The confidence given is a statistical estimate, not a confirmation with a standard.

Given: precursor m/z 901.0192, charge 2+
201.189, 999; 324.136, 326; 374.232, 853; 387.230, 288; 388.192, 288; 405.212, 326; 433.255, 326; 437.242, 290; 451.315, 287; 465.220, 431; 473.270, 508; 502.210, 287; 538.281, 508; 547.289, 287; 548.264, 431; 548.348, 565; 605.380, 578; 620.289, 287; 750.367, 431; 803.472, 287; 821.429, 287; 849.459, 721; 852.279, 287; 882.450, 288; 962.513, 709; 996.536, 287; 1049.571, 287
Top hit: [iTRAQ8plex]-C[Carbamidomethyl]TPSVISFGPK[iTRAQ8plex]
Reliability: 0.98
Monoisotopic mass: 1800.0065 Da | Mass error: +9.6 ppm | Explained intensity: 32% | Bond coverage: 6 of 10 | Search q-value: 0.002 | Species: Rattus norvegicus | Measured neutral mass: 1800.024 Da
Interpreted peaks: ISFG internal (405.212) | a1 (437.242) | y1 (451.315) | y3 (605.380) | b4 (750.367) | b5 (849.459) | b6 (962.513) | b7 (1049.571)

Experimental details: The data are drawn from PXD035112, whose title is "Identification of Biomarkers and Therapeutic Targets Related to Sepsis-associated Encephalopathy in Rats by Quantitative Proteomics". The origin of the sample is Rattus norvegicus. The study looks for brain proteins altered in sepsis-associated encephalopathy in a rat model. Rats got cecal ligation and puncture (CLP) or sham surgery, whole brains were taken 24 h later, and pooled brain lysates from both groups were compared by isobaric-labelled quantitative proteomics. Sample details: strain: Sprague-Dawley; material: whole brain tissue; time: 24 h after surgery; mixed groups: cecal ligation and puncture sepsis and sham surgery. The sample was digested using trypsin. Instrument | TripleTOF 5600.